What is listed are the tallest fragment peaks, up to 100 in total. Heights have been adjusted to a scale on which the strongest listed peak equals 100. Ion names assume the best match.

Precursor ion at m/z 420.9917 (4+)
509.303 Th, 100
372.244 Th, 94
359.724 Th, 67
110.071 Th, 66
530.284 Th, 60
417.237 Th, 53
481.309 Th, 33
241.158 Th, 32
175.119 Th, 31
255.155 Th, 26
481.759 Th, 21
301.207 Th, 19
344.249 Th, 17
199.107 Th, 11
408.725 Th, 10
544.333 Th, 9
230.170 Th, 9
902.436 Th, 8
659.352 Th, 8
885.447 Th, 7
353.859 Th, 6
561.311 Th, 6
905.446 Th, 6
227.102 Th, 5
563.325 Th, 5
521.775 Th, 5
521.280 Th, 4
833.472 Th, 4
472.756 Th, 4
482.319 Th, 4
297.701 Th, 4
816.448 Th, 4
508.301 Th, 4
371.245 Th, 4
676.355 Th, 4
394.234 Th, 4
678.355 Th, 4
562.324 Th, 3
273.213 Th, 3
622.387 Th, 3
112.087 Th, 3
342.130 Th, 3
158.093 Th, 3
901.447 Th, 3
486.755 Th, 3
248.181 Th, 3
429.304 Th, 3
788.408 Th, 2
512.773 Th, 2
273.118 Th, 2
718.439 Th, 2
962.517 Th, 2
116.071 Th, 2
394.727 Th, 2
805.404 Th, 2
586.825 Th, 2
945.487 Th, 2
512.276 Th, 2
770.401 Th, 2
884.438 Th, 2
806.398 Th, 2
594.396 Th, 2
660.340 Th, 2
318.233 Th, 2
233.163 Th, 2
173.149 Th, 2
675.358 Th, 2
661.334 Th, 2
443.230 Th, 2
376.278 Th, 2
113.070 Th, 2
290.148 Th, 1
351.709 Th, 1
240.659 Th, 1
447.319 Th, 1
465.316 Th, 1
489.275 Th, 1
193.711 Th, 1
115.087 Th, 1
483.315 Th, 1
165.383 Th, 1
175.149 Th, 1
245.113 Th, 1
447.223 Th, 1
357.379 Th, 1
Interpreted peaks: y1 at 175.119, y2 at 290.148, y4 at 718.439, y4²⁺ at 359.724, y5 at 833.472, y5²⁺ at 417.237, y6 at 962.517, y6²⁺ at 481.759, y7²⁺ at 530.284, y7³⁺ at 353.859, y8²⁺ at 586.825, b1 at 301.207, b2 at 372.244, b3 at 509.303, b3²⁺ at 255.155, b4 at 622.387, y1-NH3 at 158.093, y2-NH3 at 273.118, y5-NH3 at 816.448, y5-NH3²⁺ at 408.725, y6-H2O²⁺ at 472.756, y7-H2O²⁺ at 521.280, y7-NH3²⁺ at 521.775, a1 at 273.213, a2 at 344.249, a3 at 481.309, int PE-CO at 199.107, int PE at 227.102, int PEN[Deamidated] at 342.130, int AK[TMT6plex] at 429.304, int N[Deamidated]AK[TMT6plex]D at 659.352, int PEN[Deamidated]AK[TMT6plex]D at 885.447, immonium H at 110.071, immonium R-NH3 at 112.087, tag ion at 230.170
Proposed peptides:
* [TMT6plex]-AAHIPEN[Deamidated]AK[TMT6plex]DR, 99%
Molecular formula: C67[13C]8H123N19[15N]2O22
Calculated monoisotopic mass: 1679.9361 Da
Precursor mass error: +1.0 ppm
Explained intensity: 82%
Backbone bonds with an ion: 9 of 10
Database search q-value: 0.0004
From protein: Retinol-binding protein 3 (RBP3, P10745)
Protein positions: 1000-1010
Protein's organism: Homo sapiens
Stretches of unproven order: A8-K9

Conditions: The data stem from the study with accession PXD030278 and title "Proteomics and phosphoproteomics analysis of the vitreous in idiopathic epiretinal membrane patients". The sample analysed here came from Homo sapiens. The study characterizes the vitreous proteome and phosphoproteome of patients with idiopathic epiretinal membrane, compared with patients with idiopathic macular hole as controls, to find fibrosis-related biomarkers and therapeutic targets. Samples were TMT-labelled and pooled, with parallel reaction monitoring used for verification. Sample conditions: material: vitreous humor. Digested with trypsin. The mass spectrometer used was Orbitrap Exploris 480, with HCD as the fragmentation method.